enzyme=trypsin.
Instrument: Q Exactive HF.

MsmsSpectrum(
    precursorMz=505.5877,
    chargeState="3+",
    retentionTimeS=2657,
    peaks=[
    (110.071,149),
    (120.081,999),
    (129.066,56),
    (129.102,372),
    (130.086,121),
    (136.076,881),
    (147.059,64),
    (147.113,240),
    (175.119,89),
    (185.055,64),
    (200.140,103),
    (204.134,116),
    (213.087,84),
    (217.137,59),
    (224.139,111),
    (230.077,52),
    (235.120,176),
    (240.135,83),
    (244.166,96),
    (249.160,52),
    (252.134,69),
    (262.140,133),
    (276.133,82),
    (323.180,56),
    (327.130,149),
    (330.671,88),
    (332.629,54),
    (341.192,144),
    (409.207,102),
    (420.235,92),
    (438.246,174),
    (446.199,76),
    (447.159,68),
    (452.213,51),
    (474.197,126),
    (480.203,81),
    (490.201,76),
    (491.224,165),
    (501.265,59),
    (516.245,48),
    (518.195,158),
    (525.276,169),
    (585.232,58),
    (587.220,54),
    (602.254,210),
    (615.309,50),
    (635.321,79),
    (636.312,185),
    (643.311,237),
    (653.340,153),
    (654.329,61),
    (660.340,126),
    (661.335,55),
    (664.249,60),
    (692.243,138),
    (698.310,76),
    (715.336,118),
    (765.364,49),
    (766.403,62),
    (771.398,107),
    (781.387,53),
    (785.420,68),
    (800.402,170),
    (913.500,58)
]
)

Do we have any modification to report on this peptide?
Nope.

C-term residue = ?
The residue is lysine (K).

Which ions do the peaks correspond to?
147.113 [y1 +K], 204.134 [y2 +G], 341.192 [y3 +H], 438.246 [y4 +P], 525.276 [y5 +S], 653.340 [y6 +Q], 800.402 [y7 +F], 213.087 [b2 +PD], 327.130 [b3 +N], 474.197 [b4 +F], 602.254 [b5 +Q], 715.336 [b6 +L], 129.102 [y1-18], 130.086 [y1-17], 323.180 [y3-18], 420.235 [y4-18], 635.321 [y6-18], 636.312 [y6-17], 585.232 [b5-17], 698.310 [b6-17], 446.199 [a4], 230.077 [int. DN], 235.120 [int. PH], 276.133 [int. FQ], 110.071 [H immonium], 120.081 [F immonium]

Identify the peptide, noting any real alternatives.
  PDNFQLFQSPHGK [confident]

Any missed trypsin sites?
Zero.